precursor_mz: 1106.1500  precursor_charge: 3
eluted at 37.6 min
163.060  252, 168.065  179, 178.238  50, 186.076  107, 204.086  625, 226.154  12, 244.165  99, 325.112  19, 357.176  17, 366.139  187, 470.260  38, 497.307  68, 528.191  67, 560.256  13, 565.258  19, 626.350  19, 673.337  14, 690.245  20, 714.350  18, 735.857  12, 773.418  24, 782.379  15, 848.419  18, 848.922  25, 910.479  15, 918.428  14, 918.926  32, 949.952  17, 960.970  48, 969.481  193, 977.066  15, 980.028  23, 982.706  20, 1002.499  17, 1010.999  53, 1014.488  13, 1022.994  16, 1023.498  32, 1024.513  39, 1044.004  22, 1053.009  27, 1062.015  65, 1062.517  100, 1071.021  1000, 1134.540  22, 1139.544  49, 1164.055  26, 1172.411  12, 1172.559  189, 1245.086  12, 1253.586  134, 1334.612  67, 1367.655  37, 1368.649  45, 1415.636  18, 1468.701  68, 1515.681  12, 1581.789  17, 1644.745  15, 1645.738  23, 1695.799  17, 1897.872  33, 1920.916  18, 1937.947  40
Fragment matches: [(168.07, "HexNAc-2H2O"), (186.08, "HexNAc-H2O"), (204.09, "HexNAc"), (226.15, "y2-H2O"), (244.17, "y2"), (357.18, "b3"), (366.14, "HexHexNAc"), (470.26, "b4"), (497.31, "y5"), (528.19, "Hex2HexNAc"), (626.35, "y6"), (714.35, "Y1+++"), (773.42, "y7"), (848.42, "y15++"), (848.92, "y15++ 13C"), (910.48, "y8"), (969.48, "Y0++"), (1024.51, "y9"), (1071.02, "Y1++"), (1139.54, "y10"), (1172.56, "Y2++"), (1253.59, "Y3++"), (1334.61, "Y4++"), (1367.66, "y12"), (1368.65, "y12 13C"), (1415.64, "Y5++"), (1468.70, "y13"), (1581.79, "y14"), (1937.95, "Y0")]
Suggested sequence: LEN[Glycan:HexNAc2Hex6]LTLDDNHFEGPVPK (confidence 0.90)
Mods: an N-glycan of composition HexNAc2Hex6 on N3
Elemental formula: C138H218N24O69
Mass error: -0.2 ppm
Matched intensity: 75%
Backbone bonds with an ion: 11 of 16
Order taken from the database: L1-E2, L6-D7, G13-V15, P16-K17

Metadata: Derived from Arabidopsis thaliana. Digested with trypsin. Setup: Orbitrap Fusion Lumos, HCD.